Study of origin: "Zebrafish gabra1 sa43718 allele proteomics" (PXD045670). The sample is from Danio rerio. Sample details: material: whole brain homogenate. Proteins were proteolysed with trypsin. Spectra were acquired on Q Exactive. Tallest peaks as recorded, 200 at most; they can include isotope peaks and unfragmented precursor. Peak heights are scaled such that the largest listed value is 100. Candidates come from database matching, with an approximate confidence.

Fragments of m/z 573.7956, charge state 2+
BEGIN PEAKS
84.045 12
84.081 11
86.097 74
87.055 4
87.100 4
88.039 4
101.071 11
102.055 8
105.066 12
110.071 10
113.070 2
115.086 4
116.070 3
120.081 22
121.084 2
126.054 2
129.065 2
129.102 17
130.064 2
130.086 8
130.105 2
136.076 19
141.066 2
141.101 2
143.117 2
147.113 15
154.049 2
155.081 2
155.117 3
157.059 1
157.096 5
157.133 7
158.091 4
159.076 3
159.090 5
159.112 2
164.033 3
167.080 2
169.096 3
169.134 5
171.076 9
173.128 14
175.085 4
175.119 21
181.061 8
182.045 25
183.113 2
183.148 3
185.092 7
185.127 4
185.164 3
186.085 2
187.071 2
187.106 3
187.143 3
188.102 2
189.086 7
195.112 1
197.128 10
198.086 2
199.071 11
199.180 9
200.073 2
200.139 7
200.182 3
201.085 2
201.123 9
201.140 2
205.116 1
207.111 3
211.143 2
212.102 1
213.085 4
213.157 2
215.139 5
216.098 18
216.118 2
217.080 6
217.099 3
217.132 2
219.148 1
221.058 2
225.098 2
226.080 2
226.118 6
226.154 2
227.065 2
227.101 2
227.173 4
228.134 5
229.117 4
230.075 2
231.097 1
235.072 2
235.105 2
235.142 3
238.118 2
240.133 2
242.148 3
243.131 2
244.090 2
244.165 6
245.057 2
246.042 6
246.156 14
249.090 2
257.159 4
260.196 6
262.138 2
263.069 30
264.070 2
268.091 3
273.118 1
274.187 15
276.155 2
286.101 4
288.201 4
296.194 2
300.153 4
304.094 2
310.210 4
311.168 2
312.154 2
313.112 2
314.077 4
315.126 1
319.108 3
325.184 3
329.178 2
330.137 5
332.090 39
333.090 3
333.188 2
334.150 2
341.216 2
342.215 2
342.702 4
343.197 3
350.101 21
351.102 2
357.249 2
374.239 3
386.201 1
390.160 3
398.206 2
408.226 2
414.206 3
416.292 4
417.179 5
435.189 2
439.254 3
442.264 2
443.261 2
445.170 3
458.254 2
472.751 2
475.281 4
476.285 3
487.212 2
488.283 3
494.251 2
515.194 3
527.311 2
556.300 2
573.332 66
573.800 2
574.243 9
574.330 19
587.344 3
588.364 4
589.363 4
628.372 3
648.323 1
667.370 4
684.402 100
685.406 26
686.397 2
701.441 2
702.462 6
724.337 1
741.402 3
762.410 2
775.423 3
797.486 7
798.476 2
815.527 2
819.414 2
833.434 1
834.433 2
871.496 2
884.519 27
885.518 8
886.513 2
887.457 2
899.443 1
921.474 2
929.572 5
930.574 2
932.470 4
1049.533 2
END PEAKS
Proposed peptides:
1) DM[+15.9949]SLPVLEAR [very strong]
Explained intensity: 42%; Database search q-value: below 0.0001
Fragment assignments:
imm(E-H2O) 84.045
imm(L/I) 86.097
imm(L/I) isotope 87.100
a1 88.039
imm(E) 102.055
y1-NH3 158.091
internal PV-CO 169.134
internal SL-CO 173.128
y1 175.119
internal SL-H2O 183.113
internal LP-CO 183.148
internal VL-CO 185.164
internal PV 197.128
b2-CH4SO 199.071
b2-CH4SO isotope 200.073
internal EA 201.085
internal SL 201.123
internal LP 211.143
internal VL 213.157
a2 235.072
b2-H2O 245.057
y2 246.156
b2 263.069
b2 isotope 264.070
b3-CH4SO 286.101
internal LPV 310.210
b3-H2O 332.090
b3-H2O isotope 333.090
y6^2 342.702
b3 350.101
b3 isotope 351.102
internal PVLE 439.254
b4-H2O 445.170
y4 488.283
y5 587.344
y6-NH3 667.370
y6 684.402
y6 isotope 685.406
y7 797.486
y8 884.519
y8 isotope 885.518